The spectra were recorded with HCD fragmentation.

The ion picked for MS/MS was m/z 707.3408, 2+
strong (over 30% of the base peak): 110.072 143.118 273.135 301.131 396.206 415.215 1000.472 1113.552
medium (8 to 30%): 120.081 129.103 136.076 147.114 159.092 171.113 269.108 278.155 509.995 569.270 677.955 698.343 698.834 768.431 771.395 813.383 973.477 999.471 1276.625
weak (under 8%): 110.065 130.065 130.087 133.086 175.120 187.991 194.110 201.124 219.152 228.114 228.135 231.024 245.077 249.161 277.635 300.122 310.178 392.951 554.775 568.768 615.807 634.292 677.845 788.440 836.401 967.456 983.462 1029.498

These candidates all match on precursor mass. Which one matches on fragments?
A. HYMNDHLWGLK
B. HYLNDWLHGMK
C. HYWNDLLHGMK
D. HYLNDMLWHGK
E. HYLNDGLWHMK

Chosen: E (HYLNDGLWHMK). Matches among the b and y ions: 5 for A, 9 for B, 7 for C, 7 for D and 12 for E.

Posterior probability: 99%
Peak assignments: 110.072 -> imm(H) | 129.103 -> y_1-H2O | 130.087 -> y_1-NH3 | 136.076 -> imm(Y) | 143.118 -> internal-GL-CO | 147.114 -> y_1 | 159.092 -> imm(W) | 171.113 -> internal-GL | 228.135 -> internal-LN | 269.108 -> internal-HM | 273.135 -> a_2 | 278.155 -> y_2 | 301.131 -> b_2 | 396.206 -> b_3-H2O | 415.215 -> y_3 | 568.768 -> b_9++ | 634.292 -> b_10++ | 698.343 -> prec-H2O++ | 698.834 -> prec-NH3++ | 771.395 -> y_6 | 813.383 -> b_7 | 999.471 -> b_8 | 1000.472 -> y_8 | 1113.552 -> y_9 | 1276.625 -> y_10